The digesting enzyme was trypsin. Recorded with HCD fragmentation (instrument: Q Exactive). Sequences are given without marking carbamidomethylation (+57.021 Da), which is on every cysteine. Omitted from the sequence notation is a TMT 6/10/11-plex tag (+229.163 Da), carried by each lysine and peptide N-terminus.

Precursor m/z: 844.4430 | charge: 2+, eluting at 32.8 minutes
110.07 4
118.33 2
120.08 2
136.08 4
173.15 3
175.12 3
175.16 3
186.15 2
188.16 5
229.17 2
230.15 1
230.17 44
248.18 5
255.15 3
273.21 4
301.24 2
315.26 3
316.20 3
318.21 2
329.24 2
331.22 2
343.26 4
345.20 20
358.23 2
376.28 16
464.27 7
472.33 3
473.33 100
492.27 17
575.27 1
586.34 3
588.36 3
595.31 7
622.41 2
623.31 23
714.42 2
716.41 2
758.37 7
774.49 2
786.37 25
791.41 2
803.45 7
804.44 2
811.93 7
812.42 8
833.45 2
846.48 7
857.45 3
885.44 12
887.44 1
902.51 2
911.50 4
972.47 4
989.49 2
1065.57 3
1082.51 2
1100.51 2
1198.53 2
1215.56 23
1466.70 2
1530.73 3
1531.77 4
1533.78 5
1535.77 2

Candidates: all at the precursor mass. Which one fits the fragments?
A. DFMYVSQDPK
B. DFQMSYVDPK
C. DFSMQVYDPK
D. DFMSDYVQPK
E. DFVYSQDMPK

Option A. Matched b and y ion counts: 13 for A, 7 for B, 7 for C, 7 for D and 5 for E.

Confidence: confident
Annotated peaks: {"y2": 473.33, "intact tag": 230.17, "b4": 786.37, "b8": 1215.56, "b3": 623.31, "b1": 345.20, "b2": 492.27, "y1": 376.28, "b5": 885.44, "a4": 758.37, "a2": 464.27, "y5": 803.45, "a3": 595.31, "b6": 972.47, "imm. Y": 136.08, "y3": 588.36, "a5": 857.45, "y7": 1065.57, "imm. F": 120.08, "b7-H2O": 1082.51, "b8-NH3": 1198.53, "y4": 716.41}